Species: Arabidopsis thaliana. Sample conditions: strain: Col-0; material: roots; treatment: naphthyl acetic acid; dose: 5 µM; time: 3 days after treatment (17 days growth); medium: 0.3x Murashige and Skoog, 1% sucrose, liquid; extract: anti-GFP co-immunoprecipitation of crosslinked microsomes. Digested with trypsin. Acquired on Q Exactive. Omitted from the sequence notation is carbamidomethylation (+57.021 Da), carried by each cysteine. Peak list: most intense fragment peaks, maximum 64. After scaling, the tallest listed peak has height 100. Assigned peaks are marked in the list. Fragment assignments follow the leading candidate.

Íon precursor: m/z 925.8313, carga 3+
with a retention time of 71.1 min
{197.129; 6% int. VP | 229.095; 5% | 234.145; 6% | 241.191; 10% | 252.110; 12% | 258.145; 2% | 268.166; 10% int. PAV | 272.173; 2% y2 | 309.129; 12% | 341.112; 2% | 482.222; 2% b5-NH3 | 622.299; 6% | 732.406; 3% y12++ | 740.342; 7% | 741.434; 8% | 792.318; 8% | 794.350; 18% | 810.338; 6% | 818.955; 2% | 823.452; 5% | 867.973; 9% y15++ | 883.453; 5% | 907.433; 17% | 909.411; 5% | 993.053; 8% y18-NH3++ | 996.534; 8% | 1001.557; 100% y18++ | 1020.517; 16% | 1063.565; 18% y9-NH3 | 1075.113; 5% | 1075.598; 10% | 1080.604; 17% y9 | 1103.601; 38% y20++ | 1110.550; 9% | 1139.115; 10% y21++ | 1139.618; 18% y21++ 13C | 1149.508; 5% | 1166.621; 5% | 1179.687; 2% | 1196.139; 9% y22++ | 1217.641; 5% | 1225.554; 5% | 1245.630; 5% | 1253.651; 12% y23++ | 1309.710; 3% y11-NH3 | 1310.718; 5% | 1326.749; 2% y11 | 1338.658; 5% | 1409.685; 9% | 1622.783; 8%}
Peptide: GVLDNAGFPAVVTAHFVPIEGQQRPR, 90%
Error: +3.8 ppm | Share of listed intensity explained: 53% | From protein: Trafficking protein particle complex subunit (TRAPPC5, Q9FGU1) | Organism: Arabidopsis thaliana | Observed mass: 2774.472 Da